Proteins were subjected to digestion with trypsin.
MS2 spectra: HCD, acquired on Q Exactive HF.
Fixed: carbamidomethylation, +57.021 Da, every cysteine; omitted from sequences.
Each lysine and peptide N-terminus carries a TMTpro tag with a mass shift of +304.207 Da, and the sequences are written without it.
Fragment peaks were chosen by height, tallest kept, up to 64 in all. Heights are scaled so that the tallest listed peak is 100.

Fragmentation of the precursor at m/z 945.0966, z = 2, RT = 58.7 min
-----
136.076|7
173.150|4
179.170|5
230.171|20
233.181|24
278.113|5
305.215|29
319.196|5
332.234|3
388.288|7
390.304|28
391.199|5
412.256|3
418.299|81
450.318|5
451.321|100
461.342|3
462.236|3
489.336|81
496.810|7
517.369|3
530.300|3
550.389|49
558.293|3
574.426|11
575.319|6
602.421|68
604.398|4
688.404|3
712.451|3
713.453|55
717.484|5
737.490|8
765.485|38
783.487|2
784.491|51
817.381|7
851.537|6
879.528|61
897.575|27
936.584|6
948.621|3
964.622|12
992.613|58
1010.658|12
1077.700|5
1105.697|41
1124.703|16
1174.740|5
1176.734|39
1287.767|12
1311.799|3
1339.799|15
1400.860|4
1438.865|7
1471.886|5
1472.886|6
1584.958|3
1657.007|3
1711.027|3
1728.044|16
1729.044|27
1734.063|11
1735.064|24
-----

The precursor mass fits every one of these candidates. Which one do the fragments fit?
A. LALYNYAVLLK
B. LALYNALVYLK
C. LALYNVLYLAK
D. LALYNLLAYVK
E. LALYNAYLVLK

It's D: LALYNLLAYVK.

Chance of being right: 0.99
Fragment matches: 136.076 [Y immonium]; 278.113 [int(YN)]; 305.215 [cleaved tag]; 390.304 [a(1)]; 391.199 [int(LYN)]; 412.256 [int(NLLA)]; 418.299 [b(1)]; 451.321 [y(1)]; 461.342 [a(2)]; 462.236 [int(ALYN)]; 489.336 [b(2)]; 550.389 [y(2)]; 574.426 [a(3)]; 602.421 [b(3)]; 713.453 [y(3)]; 737.490 [a(4)]; 765.485 [b(4)]; 784.491 [y(4)]; 851.537 [a(5)]; 879.528 [b(5)]; 897.575 [y(5)]; 936.584 [precursor-17^2+]; 964.622 [a(6)]; 992.613 [b(6)]; 1010.658 [y(6)]; 1077.700 [a(7)]; 1105.697 [b(7)]; 1124.703 [y(7)]; 1176.734 [b(8)]; 1287.767 [y(8)]; 1311.799 [a(9)]; 1339.799 [b(9)]; 1400.860 [y(9)]; 1438.865 [b(10)]; 1471.886 [y(10)]; 1472.886 [y(10) isotope]